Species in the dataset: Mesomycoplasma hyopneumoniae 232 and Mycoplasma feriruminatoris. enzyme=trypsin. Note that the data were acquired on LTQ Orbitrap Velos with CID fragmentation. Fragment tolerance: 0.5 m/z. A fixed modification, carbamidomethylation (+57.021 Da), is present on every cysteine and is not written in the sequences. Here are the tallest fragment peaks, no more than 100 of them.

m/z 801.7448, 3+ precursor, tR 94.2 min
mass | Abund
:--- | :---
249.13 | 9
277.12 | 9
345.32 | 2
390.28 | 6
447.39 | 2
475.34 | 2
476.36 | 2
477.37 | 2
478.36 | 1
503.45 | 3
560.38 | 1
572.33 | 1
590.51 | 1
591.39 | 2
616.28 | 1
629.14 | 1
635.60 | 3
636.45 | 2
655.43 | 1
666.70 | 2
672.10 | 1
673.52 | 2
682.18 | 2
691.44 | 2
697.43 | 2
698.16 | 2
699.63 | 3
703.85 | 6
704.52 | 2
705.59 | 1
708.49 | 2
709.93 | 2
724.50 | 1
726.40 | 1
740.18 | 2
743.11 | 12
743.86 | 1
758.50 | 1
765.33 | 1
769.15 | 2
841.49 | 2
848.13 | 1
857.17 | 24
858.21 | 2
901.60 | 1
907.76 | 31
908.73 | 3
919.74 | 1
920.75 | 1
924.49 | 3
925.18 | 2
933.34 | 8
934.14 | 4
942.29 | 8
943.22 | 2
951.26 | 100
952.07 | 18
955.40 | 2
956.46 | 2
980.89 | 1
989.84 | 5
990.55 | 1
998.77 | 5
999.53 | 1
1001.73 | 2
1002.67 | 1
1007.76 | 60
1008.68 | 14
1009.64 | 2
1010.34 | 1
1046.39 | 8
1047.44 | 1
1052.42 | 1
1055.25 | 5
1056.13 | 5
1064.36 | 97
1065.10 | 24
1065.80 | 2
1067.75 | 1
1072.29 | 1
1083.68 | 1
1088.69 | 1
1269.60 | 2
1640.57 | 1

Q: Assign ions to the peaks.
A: y_4 = 476.36 | y_5 = 591.39 | y_6 = 704.52 | y_10^2 = 635.60 | y_11^2 = 699.63 | y_12^2 = 743.11 | y_14^2 = 857.17 | y_15^2 = 907.76 | y_16^2 = 951.26 | y_17^2 = 1007.76 | y_18^2 = 1064.36 | y_18^3 = 709.93 | b_2 = 277.12 | b_3 = 390.28 | b_4 = 503.45 | y_18-18^2 = 1055.25 | a_2 = 249.13 | y_6 13C = 705.59

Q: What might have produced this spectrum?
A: YIILSTLDSQWQNHIDTIDK
Estimated probability: 0.99
Not ruled out: -

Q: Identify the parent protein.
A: Protein translocase subunit SecA (secA, Q601A7, Mesomycoplasma hyopneumoniae), residues 713 to 732.

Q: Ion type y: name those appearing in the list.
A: y4, y5, y6, y10, y11, y12, y14, y15, y16, y17 and y18.

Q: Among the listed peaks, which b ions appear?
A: b2, b3 and b4.

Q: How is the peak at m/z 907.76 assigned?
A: Peak m/z 907.76 -> y_15^2: the last 15 residues (TLDSQWQNHIDTIDK), charge 2+.